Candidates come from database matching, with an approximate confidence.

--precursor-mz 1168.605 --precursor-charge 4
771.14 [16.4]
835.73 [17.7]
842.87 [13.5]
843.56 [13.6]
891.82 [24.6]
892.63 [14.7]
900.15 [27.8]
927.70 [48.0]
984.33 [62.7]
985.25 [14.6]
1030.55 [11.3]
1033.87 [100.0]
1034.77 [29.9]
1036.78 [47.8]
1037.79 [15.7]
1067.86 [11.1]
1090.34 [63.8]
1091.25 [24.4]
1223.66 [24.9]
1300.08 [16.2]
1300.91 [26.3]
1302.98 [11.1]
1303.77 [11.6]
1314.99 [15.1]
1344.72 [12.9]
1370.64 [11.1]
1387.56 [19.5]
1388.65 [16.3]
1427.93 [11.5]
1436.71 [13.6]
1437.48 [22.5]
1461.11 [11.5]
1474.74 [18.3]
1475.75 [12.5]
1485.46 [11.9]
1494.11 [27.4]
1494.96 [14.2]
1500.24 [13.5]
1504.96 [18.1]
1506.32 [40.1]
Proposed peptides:
#1 [+304.2071]-QVFAENK[+304.2071]DEIALVLFGTDGTDNPLSGGDQYQNITVHR at M+1 (0.40)
#2 [+304.2071]-QVFAENK[+304.2071]DEIALVLFGTDGTDN[+0.9840]PLSGGDQYQNITVHR (0.25)
#3 [+304.2071]-QVFAEN[+0.9840]K[+304.2071]DEIALVLFGTDGTDNPLSGGDQYQNITVHR (0.10)
#4 other (0.25)
Observed mass: 4670.391 Da (M+1 peak)
Peak labels, taking the likeliest candidate: {"771.14": "b8^2+", "835.73": "b9^2+", "842.87": "y15^2+", "900.15": "y16^2+", "927.70": "b11^2+", "984.33": "b12^2+", "1030.55": "y8", "1033.87": "b13^2+", "1036.78": "y19^2+", "1090.34": "b14^2+", "1300.08": "b18^2+", "1302.98": "y24^2+", "1387.56": "y12", "1388.65": "y12 M+1", "1427.93": "b21-H2O^2+", "1436.71": "b21^2+", "1474.74": "y13", "1475.75": "y13 M+1", "1494.11": "b22^2+"}

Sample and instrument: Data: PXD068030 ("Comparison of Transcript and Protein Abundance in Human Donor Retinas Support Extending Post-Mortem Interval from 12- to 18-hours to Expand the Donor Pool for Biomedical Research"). The biological source of the sample is Homo sapiens. The digesting enzyme was trypsin. Fragmentation by CID; spectra measured on Orbitrap Eclipse. The fragment scans are low resolution (about ±0.5 m/z).